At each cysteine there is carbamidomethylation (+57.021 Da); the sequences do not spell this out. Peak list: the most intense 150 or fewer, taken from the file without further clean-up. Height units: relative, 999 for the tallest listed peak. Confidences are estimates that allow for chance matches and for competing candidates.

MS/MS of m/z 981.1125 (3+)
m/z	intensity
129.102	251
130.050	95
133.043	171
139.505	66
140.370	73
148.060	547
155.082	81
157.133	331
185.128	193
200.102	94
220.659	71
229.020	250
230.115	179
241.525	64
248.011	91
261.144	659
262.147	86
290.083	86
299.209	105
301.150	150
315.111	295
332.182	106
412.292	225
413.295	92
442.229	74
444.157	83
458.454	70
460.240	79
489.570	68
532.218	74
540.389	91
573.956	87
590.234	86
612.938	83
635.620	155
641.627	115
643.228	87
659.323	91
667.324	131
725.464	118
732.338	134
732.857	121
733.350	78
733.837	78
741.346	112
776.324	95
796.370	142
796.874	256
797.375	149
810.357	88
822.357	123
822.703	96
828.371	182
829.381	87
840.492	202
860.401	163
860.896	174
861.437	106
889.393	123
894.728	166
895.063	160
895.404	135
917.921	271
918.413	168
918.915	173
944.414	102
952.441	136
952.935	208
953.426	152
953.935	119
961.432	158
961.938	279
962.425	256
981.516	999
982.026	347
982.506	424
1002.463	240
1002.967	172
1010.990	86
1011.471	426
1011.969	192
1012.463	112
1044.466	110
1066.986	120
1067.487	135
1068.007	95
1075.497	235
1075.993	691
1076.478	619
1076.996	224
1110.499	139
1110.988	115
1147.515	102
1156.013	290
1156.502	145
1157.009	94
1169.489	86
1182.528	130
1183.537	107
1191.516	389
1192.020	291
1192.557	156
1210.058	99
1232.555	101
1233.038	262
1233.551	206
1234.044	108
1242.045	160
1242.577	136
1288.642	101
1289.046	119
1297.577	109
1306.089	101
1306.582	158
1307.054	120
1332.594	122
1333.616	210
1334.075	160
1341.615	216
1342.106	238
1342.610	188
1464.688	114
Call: KAVIKNADMSEEM(+15.99)QQDSVECATQALE - tentative / KAVIKNADM(+15.99)SEEMQQDSVECATQALE - tentative
The fragments leave the site open.
Taxon: Homo sapiens
Precursor neutral mass: 2940.316 Da
What each peak is (top candidate): 261.144 y2 | 148.060 y1 | 961.938 b17^2 M+1 | 917.921 b16^2 | 1233.038 b22-NH3^2 | 796.874 b14^2 M+1 | 1002.463 y9-H2O | 1075.497 b19^2 | 412.292 b4 | 952.935 b17-NH3^2 | 840.492 b8 | 860.896 b15^2 M+1 | 133.043 imm. C(cam) | 860.401 b15^2 | 961.432 b17^2 | 301.150 internal ATQ | 797.375 b14^2 M+2 | 796.370 b14^2 | 952.441 b17-H2O^2 | 1067.487 b19-NH3^2 M+1 | 732.338 b13^2 | 1182.528 b21-NH3^2 | 1332.594 y12-H2O | 1066.986 b19-NH3^2 | 725.464 b7 | 332.182 y3 | 299.209 b3 | 1232.555 b22-H2O^2 | 130.050 y1-H2O | 413.295 b4 M+1 | 540.389 b5 | 262.147 y2 M+1 | 460.240 y4 | 442.229 y4-H2O

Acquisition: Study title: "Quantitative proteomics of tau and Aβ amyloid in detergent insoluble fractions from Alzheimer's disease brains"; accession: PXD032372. Organism of origin: Homo sapiens. Recorded for this sample: material: frontal cortex; clinical group: Alzheimer's disease. Digestion of the proteins employed Lys-N. Peptides were fragmented with HCD and the spectra were recorded on Orbitrap Eclipse.